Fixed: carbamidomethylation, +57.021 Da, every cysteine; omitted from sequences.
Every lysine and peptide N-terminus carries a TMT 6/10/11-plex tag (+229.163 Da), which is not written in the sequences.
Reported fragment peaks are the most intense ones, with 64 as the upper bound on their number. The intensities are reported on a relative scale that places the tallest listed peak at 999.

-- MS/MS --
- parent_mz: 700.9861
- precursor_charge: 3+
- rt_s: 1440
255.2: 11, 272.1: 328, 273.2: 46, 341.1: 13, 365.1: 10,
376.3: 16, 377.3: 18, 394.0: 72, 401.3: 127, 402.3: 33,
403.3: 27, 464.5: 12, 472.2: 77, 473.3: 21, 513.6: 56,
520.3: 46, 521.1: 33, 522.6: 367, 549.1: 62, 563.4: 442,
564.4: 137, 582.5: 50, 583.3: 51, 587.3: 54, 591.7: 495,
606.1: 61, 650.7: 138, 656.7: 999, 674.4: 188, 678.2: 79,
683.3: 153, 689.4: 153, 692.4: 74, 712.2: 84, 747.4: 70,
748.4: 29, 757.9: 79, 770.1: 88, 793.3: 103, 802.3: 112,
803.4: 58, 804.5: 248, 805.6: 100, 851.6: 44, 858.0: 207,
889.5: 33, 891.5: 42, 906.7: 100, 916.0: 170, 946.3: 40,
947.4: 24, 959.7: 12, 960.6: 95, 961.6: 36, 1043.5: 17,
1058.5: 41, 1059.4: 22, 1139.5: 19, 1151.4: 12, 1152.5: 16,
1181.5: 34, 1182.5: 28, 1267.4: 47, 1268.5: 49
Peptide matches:
1) FSVPSGSS(ph)PGSQSDAEPR (prob. 0.95)
Modified residues: phosphorylation on S8; Calculated mass: 2099.9364 Da; Mass error: +0.0 ppm; Share of listed intensity explained: 49%; Bonds covered: 14 of 17; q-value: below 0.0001; Organism: Homo sapiens
Labelled peaks: b3 563.4, y10++ 522.6, y2 272.1, b6 804.5, y6 674.4, b11++ 650.7, b3 isotope 564.4, y3 401.3, y7 802.3, b16-H2O++ 906.7, b6 isotope 805.6, b8-H3PO4 960.6, y15++ 770.1, b13++ 757.9, y4 472.2, b5 747.4, y7 isotope 803.4, y5 587.3, b7 891.5, b8 1058.5, y9 946.3, b8-H3PO4 isotope 961.6, y8 889.5, y3 isotope 402.3, b5 isotope 748.4, y9 isotope 947.4, b8 isotope 1059.4, y4 isotope 473.3, b1 377.3, y10 1043.5

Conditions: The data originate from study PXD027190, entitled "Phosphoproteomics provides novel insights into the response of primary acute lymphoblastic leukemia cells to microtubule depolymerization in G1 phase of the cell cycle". This one is from Homo sapiens. The study asks which protein expression and phosphorylation changes follow microtubule depolymerization by vincristine in G1-phase primary acute lymphoblastic leukemia cells. Elutriated G1 cells were treated with vehicle or vincristine for 12 h, with or without palbociclib pretreatment to block death induction, in biological triplicate and measured by TMT-multiplexed phosphoproteomics and total proteomics. Digestion was done with trypsin. MS used: Orbitrap Fusion Lumos. Fragment tolerance: 0.5 m/z.